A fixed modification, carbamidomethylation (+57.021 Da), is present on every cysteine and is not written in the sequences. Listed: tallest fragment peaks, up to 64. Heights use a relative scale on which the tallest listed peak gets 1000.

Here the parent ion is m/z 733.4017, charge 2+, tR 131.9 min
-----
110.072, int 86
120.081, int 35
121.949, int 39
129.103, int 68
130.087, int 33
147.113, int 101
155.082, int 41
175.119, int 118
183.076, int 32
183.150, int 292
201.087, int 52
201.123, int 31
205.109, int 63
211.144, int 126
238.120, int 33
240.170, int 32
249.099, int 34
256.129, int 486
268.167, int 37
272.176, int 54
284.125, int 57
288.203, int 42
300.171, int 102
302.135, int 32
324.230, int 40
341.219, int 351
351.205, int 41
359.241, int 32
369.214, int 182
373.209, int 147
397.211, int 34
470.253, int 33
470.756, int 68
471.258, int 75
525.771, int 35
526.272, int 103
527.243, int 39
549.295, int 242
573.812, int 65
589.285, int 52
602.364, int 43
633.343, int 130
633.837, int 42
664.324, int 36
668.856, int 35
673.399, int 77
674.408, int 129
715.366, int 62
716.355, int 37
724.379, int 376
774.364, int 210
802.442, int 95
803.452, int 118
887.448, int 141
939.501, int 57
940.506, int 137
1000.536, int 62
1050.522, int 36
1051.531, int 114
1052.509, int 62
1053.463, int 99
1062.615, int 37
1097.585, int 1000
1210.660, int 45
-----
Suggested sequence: TGPLPLLGQSEPEK
Match probability: 99%
Mods: none; Formula: C65H108N16O22; Calculated monoisotopic mass: 1464.7824 Da; Precursor mass error: +4.4 ppm; Backbone bonds with an ion: 8 of 13; Protein match: D-glutamate cyclase, mitochondrial (DGLUCY, Q7Z3D6); Location: 60-73; Organism: Homo sapiens; Observed mass: 1464.789 Da; Termini: one end was not made by the enzyme; Order taken from the database: T1-P3, G8-Q9, S10-E11, P12-E13
Peaks accounted for: {"y1": 147.113, "y3": 373.209, "y5": 589.285, "y7": 774.364, "y8": 887.448, "y9": 1000.536, "y10": 1097.585, "y10^2": 549.295, "y11": 1210.660, "b3": 256.129, "b4": 369.214, "y1-18": 129.103, "y1-17": 130.087, "b3-18": 238.120, "b4-18": 351.205, "a4": 341.219, "int(GP)": 155.082, "int(PL-28)": 183.150, "int(PL)": 211.144, "int(GPL)": 268.167, "int(LPL)": 324.230}

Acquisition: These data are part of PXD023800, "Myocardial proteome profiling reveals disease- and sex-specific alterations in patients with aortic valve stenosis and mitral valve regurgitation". The origin of the sample is Homo sapiens. Digestion: trypsin. How were the ions fragmented? By HCD.